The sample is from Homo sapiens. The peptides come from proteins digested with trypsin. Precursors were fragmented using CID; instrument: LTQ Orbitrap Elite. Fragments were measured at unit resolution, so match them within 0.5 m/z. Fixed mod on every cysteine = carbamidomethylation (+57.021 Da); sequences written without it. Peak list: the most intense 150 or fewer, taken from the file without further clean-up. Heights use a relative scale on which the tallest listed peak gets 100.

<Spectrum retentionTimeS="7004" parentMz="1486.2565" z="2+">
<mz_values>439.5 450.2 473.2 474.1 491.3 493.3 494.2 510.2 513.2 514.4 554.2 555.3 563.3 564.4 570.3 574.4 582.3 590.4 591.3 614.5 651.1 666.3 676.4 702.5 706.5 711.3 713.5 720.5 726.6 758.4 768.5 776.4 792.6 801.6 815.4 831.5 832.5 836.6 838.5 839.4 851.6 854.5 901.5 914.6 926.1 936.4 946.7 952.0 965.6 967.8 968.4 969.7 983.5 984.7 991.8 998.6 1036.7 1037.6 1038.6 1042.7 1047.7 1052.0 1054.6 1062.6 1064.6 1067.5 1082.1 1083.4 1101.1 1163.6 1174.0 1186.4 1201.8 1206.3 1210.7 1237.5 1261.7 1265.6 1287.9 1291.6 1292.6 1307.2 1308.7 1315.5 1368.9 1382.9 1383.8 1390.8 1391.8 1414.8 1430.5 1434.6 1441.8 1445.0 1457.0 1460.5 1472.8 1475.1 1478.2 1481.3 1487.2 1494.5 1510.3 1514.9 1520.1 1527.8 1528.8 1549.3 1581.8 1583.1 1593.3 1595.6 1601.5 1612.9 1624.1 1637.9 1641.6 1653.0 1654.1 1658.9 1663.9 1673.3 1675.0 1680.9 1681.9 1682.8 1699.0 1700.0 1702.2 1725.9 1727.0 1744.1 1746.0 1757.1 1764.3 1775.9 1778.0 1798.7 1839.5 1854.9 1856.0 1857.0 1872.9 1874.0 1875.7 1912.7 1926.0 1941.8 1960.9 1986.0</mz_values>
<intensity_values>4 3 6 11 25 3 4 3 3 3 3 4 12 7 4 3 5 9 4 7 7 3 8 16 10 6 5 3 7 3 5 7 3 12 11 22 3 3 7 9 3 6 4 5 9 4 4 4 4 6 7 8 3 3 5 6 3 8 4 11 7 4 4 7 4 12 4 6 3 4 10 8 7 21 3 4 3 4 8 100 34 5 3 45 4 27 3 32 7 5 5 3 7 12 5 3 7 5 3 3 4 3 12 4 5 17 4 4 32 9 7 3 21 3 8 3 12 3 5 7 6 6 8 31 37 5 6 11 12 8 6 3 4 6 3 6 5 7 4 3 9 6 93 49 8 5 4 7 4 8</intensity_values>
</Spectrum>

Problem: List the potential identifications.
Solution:
1) LNDLNSVLVMPTFHVPFTDLQVPSCK, probability 99%

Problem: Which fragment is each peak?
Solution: y11 1291.6; y16 1872.9; y16 iso1 1874.0; y23 2+ 1315.5; b15 iso1 1681.9; y11 iso1 1292.6; y12 1390.8; b14 1581.8; b15 1680.9; y4 491.3; y7 831.5; y13 1527.8; b13 1445.0; y16-NH3 1856.0; y5 590.4; y17-H2O 1986.0; y14 1675.0; y9 1047.7; y12 iso1 1391.8; y4-H2O 473.2; y15 1775.9; y16-NH3 iso1 1857.0; b15-NH3 1663.9; b16 1778.0; y5 iso1 591.3; y13 iso1 1528.8; y8 946.7; b5 570.3; b8-H2O 851.6; y7 iso1 832.5

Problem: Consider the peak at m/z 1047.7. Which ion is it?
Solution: The peak at m/z 1047.7 is the ion y9, which here means the last 9 residues (TDLQVPSCK), charge 1+.